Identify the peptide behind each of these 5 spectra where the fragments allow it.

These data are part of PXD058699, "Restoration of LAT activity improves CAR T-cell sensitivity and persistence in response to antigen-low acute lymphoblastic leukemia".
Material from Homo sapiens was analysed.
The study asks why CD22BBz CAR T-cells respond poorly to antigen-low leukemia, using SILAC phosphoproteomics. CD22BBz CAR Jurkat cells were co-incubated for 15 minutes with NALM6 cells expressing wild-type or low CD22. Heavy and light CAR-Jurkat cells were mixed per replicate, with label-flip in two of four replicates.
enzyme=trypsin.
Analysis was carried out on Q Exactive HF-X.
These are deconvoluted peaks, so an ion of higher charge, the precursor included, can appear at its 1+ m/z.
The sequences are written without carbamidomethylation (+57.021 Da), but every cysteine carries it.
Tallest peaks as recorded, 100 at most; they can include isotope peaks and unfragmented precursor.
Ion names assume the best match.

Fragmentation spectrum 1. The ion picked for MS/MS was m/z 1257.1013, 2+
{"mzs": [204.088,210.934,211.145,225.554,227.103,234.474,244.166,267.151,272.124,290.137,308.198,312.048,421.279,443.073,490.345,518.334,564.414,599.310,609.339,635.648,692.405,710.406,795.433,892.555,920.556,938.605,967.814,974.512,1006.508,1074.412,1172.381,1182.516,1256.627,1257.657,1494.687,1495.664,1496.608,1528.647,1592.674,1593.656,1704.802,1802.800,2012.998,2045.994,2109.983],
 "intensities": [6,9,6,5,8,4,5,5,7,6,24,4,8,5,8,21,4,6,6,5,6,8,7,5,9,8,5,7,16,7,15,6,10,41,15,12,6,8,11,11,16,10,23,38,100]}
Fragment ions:
y(2)+ 244.166
y(10)+ 1172.381
y(14)+ 1592.674
y(16)+ 1802.800
y(19)+ 2109.983
b(3)+ 290.137
b(7)+ 710.406
b(9)+ 920.556
y(10)-H3PO4+ 1074.412
y(14)-H3PO4+ 1494.687
y(16)-H3PO4+ 1704.802
y(19)-CH4SO+ 2045.994
y(19)-H3PO4++ 1006.508
b(3)-H2O+ 272.124
b(7)-H2O+ 692.405
a(9)+ 892.555
int(LP) 211.145
int(LPP) 308.198
int(PPLPL) 518.334
Matches:
  TSTLPPLPLPPLLPGDDDM[Oxidation]DS[Phospho]PK selected as M+1, 90%

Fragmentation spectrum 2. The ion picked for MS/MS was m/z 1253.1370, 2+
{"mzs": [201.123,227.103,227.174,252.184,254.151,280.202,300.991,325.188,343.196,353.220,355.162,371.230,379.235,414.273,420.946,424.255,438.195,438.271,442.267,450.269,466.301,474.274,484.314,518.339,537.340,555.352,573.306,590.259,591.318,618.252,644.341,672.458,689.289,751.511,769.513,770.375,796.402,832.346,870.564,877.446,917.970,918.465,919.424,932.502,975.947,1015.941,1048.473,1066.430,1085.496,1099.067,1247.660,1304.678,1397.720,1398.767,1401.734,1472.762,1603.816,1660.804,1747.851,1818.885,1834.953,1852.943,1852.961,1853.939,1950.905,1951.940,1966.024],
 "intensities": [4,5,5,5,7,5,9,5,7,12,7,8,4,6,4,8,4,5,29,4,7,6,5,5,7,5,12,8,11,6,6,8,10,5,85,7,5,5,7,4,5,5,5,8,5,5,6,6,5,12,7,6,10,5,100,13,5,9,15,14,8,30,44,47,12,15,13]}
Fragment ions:
y(2)+ 252.184
y(6)+ 672.458
y(7)+ 769.513
y(8)+ 870.564
y(17)+ 1950.905
y(17)++ 975.947
b(4)+ 371.230
b(5)+ 442.267
b(6)+ 555.352
y(7)-H2O+ 751.511
y(13)-H3PO4+ 1397.720
y(17)-H3PO4+ 1852.943
y(18)-H3PO4+ 1966.024
b(3)-H2O+ 254.151
b(4)-H2O+ 353.220
b(5)-H2O+ 424.255
b(6)-H2O+ 537.340
a(5)+ 414.273
int(PEQ) 355.162
y(17)-H3PO4+ isotope 1853.939
Matches:
  ASLVALPEQTAS[Phospho]EEETPPPLLTK[Label:2H(4)], 45%
  ASLVALPEQT[Phospho]ASEEETPPPLLTK[Label:2H(4)], 25%
  ASLVALPEQTASEEET[Phospho]PPPLLTK[Label:2H(4)], 20%
These differ only in where the modification sits.

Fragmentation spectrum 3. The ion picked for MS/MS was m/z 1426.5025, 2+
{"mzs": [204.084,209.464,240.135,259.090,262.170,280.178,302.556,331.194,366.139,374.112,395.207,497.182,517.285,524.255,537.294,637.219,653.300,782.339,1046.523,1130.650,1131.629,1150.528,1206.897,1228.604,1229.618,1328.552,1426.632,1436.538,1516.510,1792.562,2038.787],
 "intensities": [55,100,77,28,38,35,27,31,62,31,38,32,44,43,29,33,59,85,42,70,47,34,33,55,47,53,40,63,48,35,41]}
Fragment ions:
y(2)+ 280.178
y(3)+ 395.207
y(4)+ 524.255
y(5)+ 653.300
y(6)+ 782.339
b(13)+ 1516.510
y(2)-H2O+ 262.170
b(3)-H2O+ 240.135
Matches:
  VSALEEDM[Oxidation]DDVES[Phospho]S[Phospho]EEEEEEDEK[Label:2H(4)], 55%
  VS[Phospho]ALEEDM[Oxidation]DDVES[Phospho]SEEEEEEDEK[Label:2H(4)], 20%
  VS[Phospho]ALEEDM[Oxidation]DDVESS[Phospho]EEEEEEDEK[Label:2H(4)], 15%
These differ only in where the modification sits.

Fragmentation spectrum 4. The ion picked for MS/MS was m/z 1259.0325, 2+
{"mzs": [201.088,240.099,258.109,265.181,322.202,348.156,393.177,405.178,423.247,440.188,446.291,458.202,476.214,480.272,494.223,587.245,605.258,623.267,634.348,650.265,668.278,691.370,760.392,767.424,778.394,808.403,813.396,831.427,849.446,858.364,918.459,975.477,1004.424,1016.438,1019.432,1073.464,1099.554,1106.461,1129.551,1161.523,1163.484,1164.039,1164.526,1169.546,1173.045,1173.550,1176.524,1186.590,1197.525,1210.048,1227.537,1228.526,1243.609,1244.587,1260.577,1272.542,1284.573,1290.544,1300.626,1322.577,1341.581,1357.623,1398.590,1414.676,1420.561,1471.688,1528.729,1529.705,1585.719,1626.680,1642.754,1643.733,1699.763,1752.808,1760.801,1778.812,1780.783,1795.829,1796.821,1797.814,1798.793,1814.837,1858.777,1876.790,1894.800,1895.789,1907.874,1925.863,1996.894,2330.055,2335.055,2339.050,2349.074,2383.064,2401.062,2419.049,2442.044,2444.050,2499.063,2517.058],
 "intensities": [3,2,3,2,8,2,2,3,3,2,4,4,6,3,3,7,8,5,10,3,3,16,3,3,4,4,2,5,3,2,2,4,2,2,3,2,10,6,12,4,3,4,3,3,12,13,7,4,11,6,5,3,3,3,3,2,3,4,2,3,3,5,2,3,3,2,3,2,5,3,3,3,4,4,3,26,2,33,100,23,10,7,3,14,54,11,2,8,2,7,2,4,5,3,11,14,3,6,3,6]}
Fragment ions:
y(3)+ 265.181
y(4)+ 322.202
y(5)+ 423.247
y(6)+ 480.272
y(8)+ 634.348
y(9)+ 691.370
y(10)+ 858.364
y(12)+ 1016.438
y(13)+ 1073.464
y(15)+ 1227.537
y(16)+ 1284.573
y(17)+ 1341.581
y(18)+ 1398.590
y(22)+ 1626.680
y(26)+ 1894.800
b(5)+ 494.223
b(6)+ 623.267
b(17)+ 1290.544
y(10)-H3PO4+ 760.392
y(11)-H3PO4+ 831.427
y(12)-H3PO4+ 918.459
y(13)-H3PO4+ 975.477
y(15)-H3PO4+ 1129.551
y(16)-H3PO4+ 1186.590
y(17)-H3PO4+ 1243.609
y(18)-H3PO4+ 1300.626
y(19)-H3PO4+ 1357.623
y(20)-H3PO4+ 1414.676
y(21)-H3PO4+ 1471.688
y(22)-H3PO4+ 1528.729
y(23)-H3PO4+ 1585.719
y(24)-H3PO4+ 1642.754
y(25)-H3PO4+ 1699.763
y(26)-H3PO4+ 1796.821
y(26)-H2O+ 1876.790
y(27)-H3PO4+ 1925.863
y(28)-H3PO4+ 1996.894
b(3)-H2O+ 258.109
b(4)-H2O+ 405.178
b(5)-H2O+ 476.214
b(6)-H2O+ 605.258
b(17)-H2O+ 1272.542
p-H3PO4++ 1210.048
p+ 2517.058
int(AE) 201.088
int(FAE) 348.156
int(SSFA) 393.177
y(26)-H3PO4+ isotope 1797.814
y(26)+ isotope 1895.789
Matches:
  TSSFAEPGGGGGGGGGGPGGSAS[Phospho]GPGGTGGGK[Label:2H(4)], 65%
  TSSFAEPGGGGGGGGGGPGGS[Phospho]ASGPGGTGGGK[Label:2H(4)], 35%
These differ only in where the modification sits.

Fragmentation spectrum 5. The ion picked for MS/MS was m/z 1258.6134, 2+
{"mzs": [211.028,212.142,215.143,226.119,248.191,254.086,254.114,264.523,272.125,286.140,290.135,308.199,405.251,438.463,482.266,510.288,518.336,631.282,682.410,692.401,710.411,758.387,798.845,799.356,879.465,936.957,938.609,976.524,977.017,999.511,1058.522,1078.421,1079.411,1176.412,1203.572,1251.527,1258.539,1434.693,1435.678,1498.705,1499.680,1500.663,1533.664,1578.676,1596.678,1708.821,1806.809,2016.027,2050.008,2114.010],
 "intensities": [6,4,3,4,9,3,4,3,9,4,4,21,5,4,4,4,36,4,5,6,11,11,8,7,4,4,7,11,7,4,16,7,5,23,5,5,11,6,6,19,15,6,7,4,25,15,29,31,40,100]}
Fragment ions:
y(2)+ 248.191
y(10)+ 1176.412
y(14)+ 1596.678
y(14)++ 798.845
y(16)+ 1806.809
y(19)+ 2114.010
b(3)+ 290.135
b(7)+ 710.411
y(10)-H3PO4+ 1078.421
y(14)-H3PO4+ 1498.705
y(14)-H2O+ 1578.676
y(19)-H3PO4+ 2016.027
y(19)-CH4SO+ 2050.008
b(3)-H2O+ 272.125
b(5)-H2O+ 482.266
b(7)-H2O+ 692.401
a(7)+ 682.410
int(LPP) 308.199
int(PPLP) 405.251
int(PPLPL) 518.336
Matches:
  TSTLPPLPLPPLLPGDDDM[Oxidation]DS[Phospho]PK[Label:2H(4)], 90%